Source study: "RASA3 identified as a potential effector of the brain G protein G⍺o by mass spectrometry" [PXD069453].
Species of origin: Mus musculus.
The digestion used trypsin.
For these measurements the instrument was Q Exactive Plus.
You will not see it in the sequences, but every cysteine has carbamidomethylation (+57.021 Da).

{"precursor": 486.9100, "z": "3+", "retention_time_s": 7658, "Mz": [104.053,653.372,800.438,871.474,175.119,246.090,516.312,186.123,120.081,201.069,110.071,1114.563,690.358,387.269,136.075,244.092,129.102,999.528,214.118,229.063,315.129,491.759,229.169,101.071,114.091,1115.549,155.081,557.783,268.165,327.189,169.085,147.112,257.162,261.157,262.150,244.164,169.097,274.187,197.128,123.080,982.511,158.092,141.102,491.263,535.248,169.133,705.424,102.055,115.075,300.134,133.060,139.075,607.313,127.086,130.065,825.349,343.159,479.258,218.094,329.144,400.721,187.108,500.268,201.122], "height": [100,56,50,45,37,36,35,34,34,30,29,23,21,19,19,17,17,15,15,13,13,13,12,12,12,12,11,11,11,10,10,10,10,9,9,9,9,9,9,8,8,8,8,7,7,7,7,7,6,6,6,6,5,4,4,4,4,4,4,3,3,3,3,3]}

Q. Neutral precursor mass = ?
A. Applying (m/z − 1.00728) × 3 yields 1457.708 Da.

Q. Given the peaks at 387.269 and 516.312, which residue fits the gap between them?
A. The distance between the peaks is 129.043, which fits the residue mass of glutamate (E), 129.043.

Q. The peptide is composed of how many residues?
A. A total of 12 residues.

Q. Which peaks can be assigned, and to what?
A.
- y1 +R, 175.119
- y2 +V, 274.187
- y3 +L, 387.269
- y4 +E, 516.312
- y5 +H, 653.372
- y5²⁺, 327.189
- y6 +F, 800.438
- y6²⁺, 400.721
- y7 +A, 871.474
- y8 +Q, 999.528
- y8²⁺, 500.268
- y9 +D, 1114.563
- y9²⁺, 557.783
- y10²⁺ +V, 607.313
- b2 +MN, 246.090
- y1-NH3, 158.092
- y2-NH3, 257.162
- y8-NH3, 982.511
- y8-H2O²⁺, 491.263
- y8-NH3²⁺, 491.759
- b2-NH3, 229.063
- a2, 218.094
- int. NV-CO, 186.123
- int. NV, 214.118
- int. DQ, 244.092
- int. DQA, 315.129
- int. NVD, 329.144
- int. VDQ, 343.159
- int. HELV, 479.258
- immonium Q, 101.071
- immonium E, 102.055
- immonium M, 104.053
- immonium H, 110.071
- immonium F, 120.081

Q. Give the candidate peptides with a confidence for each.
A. MNVDQAFHELVR
Confidence in the match: secure

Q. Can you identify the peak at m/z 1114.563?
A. The peak at m/z 1114.563 is assigned to y9, which represents the last 9 residues (DQAFHELVR), charge 1+.

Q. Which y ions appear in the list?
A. y1, y2, y3, y4, y5, y6, y7, y8, y9 and y10.

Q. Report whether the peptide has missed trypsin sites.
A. Missed cleavages: none.

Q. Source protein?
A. Ras-related protein R-Ras2 (Rras2, P62071), residues 162 to 173.